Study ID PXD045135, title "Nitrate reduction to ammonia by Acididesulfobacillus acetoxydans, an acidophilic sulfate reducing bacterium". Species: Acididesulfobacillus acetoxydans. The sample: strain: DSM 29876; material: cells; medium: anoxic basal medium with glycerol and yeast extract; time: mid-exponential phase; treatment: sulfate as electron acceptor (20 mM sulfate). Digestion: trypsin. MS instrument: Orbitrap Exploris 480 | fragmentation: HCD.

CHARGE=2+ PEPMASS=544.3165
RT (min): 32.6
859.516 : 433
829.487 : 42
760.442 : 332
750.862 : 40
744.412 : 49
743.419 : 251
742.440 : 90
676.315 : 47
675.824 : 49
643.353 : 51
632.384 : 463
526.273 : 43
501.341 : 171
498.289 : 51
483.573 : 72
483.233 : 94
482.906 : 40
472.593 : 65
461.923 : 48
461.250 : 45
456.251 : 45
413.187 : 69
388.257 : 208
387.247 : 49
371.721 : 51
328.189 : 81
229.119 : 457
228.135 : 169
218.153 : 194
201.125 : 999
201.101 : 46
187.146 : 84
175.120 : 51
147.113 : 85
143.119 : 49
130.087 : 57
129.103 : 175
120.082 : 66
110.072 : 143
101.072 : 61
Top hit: DIVQMIGIAK
Certainty: 99%
PTMs: none
Theoretical neutral mass: 1086.6107 Da
Mass error: +7.1 ppm
Intensity explained: 74%
Bonds covered: 7 of 9
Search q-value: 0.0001
Protein's organism: Acididesulfobacillus acetoxydans
Neutral mass: 1086.618 Da
Stretches of unproven order: D1-I2, G7-I8
Peak identities:
859.516 : 433 "y8"
829.487 : 42 "?"
760.442 : 332 "y7"
750.862 : 40 "?"
744.412 : 49 "?"
743.419 : 251 "y7-NH3"
742.440 : 90 "?"
676.315 : 47 "?"
675.824 : 49 "?"
643.353 : 51 "?"
632.384 : 463 "y6"
526.273 : 43 "?"
501.341 : 171 "y5"
498.289 : 51 "?"
483.573 : 72 "?"
483.233 : 94 "?"
482.906 : 40 "?"
472.593 : 65 "?"
461.923 : 48 "?"
461.250 : 45 "?"
456.251 : 45 "b4"
413.187 : 69 "?"
388.257 : 208 "y4"
387.247 : 49 "?"
371.721 : 51 "?"
328.189 : 81 "b3"
229.119 : 457 "b2"
228.135 : 169 "int(VQ)"
218.153 : 194 "y2"
201.125 : 999 "a2"
201.101 : 46 "?"
187.146 : 84 "?"
175.120 : 51 "?"
147.113 : 85 "y1"
143.119 : 49 "?"
130.087 : 57 "y1-NH3"
129.103 : 175 "y1-H2O"
120.082 : 66 "?"
110.072 : 143 "?"
101.072 : 61 "imm. Q"